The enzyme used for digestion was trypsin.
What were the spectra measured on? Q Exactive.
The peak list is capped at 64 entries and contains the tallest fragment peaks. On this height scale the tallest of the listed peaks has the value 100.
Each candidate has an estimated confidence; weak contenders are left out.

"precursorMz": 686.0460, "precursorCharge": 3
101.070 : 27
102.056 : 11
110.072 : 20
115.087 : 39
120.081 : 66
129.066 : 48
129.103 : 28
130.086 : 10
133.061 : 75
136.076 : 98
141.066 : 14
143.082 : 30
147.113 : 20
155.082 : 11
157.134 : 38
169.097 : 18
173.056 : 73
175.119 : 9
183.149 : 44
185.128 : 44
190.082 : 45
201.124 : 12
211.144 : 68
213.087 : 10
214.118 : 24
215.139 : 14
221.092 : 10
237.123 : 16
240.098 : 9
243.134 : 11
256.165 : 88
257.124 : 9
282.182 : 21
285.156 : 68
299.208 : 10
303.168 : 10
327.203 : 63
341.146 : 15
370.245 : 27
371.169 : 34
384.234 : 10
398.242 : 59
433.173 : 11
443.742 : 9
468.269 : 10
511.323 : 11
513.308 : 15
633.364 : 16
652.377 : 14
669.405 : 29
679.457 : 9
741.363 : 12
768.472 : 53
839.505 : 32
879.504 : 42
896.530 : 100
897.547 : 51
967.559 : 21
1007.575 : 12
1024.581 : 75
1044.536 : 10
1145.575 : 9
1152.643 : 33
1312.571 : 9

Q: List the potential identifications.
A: AAIAAIETYGAGAGAVRPIIGN
ID confidence: 0.99
Other candidates: none in contention

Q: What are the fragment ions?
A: int. GA-CO (101.070) | Imm-E (102.056) | a2+ (115.087) | int. GA (129.066) | y1+ (133.061) | Imm-Y (136.076) | b2+ (143.082) | int. AI-CO (157.134) | y2-NH3+ (173.056) | int. PI-CO (183.149) | int. AI (185.128) | y2+ (190.082) | int. PI (211.144) | int. IE-CO (215.139) | int. YG (221.092) | int. IE (243.134) | b3+ (256.165) | int. GAGA (257.124) | y3-H2O+ (285.156) | a4+ (299.208) | y3+ (303.168) | b4+ (327.203) | a5+ (370.245) | int. GAVR (384.234) | b5+ (398.242) | b6+ (511.323) | y5+ (513.308) | y6-NH3+ (652.377) | y6+ (669.405) | y7+ (768.472) | y8+ (839.505) | y9-NH3+ (879.504) | y9+ (896.530) | y10+ (967.559) | y11-NH3+ (1007.575) | y11+ (1024.581) | y13+ (1152.643)